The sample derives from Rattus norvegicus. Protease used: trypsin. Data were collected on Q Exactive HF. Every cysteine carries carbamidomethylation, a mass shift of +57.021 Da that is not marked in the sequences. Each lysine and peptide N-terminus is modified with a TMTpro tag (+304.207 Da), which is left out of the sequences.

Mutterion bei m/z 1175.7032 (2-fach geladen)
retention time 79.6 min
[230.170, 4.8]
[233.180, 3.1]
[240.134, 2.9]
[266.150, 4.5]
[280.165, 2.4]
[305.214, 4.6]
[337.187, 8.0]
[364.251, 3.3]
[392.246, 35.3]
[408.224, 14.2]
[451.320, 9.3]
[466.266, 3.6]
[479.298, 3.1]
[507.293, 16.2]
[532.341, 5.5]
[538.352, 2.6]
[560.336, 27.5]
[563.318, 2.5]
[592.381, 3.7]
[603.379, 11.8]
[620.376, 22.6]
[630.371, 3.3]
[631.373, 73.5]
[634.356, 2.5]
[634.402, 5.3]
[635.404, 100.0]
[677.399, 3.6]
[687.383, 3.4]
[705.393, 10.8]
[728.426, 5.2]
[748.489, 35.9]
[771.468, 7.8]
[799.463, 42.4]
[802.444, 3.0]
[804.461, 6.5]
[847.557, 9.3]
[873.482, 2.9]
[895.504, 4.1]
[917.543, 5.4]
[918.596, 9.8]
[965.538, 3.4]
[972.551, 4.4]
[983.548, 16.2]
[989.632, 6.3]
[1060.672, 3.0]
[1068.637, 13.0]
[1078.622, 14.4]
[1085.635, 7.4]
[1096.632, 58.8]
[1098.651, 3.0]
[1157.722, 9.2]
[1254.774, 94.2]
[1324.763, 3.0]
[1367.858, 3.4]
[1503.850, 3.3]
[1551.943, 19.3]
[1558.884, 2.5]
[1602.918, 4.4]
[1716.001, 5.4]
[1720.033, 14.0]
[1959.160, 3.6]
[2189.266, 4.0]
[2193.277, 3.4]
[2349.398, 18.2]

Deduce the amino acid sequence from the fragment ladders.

The precursor m/z of 1175.7032 at charge 2+ translates to a neutral mass of 2349.392 Da.

Start at 19.018 (water plus a proton) and follow the y series from the C-terminus:
y1 451.320: +432.302 = K(+304.21)
y2 538.352: +87.032 = S
y3 635.404: +97.052 = P
y4 748.489: +113.085 = L/I
y5 847.557: +99.068 = V
y6 918.596: +71.039 = A
y7 989.632: +71.036 = A
y8 1060.672: +71.040 = A
y9 1157.722: +97.050 = P
y10 1254.774: +97.052 = P
y11 1367.858: +113.084 = L/I
y13 1551.943: +184.085 = a gap, perhaps P + S
y15 1720.033: +168.090 = a gap, perhaps A + P
y? 1959.160: +239.127 = a gap of unknown composition
MH+ - last y ion: 391.24 = S with the terminal +304.21

b ions read from the N-terminal end; the starting point is a proton (1.007):
b1 392.246: +391.239 = S with the terminal +304.21
b3 560.336: +168.090 = a gap, perhaps A + P
b4 631.373: +71.037 = A
b5 728.426: +97.053 = P
b6 799.463: +71.037 = A
b8 983.548: +184.085 = a gap, perhaps P + S
b9 1096.632: +113.084 = L/I
b? 1503.850: +407.218 = a gap of unknown composition
b? 1602.918: +99.068 = V
b? 1716.001: +113.083 = L/I
(MH+ - H2O) less the final b ion: 616.39 = a gap of unknown composition

Result: S{168.090}APA{184.085}LPPAAAVLPSK, incomplete where a mass is shown. L stands for leucine or isoleucine, which have the same mass.

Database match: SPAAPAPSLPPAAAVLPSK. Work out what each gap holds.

The gap of 168.090 is PA, calculated 168.090.
The gap of 184.085 is PS, calculated 184.085.
Its calculated mass is 2349.392 Da, and the precursor gives 2349.392.

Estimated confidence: very high
Peak assignments:
ion	m/z
internal PAA	240.134
internal PAP	266.150
tag ion	305.214
internal PAAP	337.187
a1	364.251
b1	392.246
internal PAAPA	408.224
y1	451.320
internal PAPSL	466.266
internal PPAAAV	507.293
a3	532.341
y2	538.352
b3	560.336
internal PAPSLP	563.318
a4	603.379
b4	631.373
y3	635.404
b5	728.426
y4	748.489
a6	771.468
b6	799.463
y5	847.557
y6	918.596
b8-18	965.538
b8	983.548
y7	989.632
y8	1060.672
a9	1068.637
b9-18	1078.622
b9	1096.632
y9	1157.722
y10	1254.774
y11	1367.858
b14	1503.850
y13	1551.943
b15	1602.918
b16	1716.001
y15	1720.033
y18	1959.160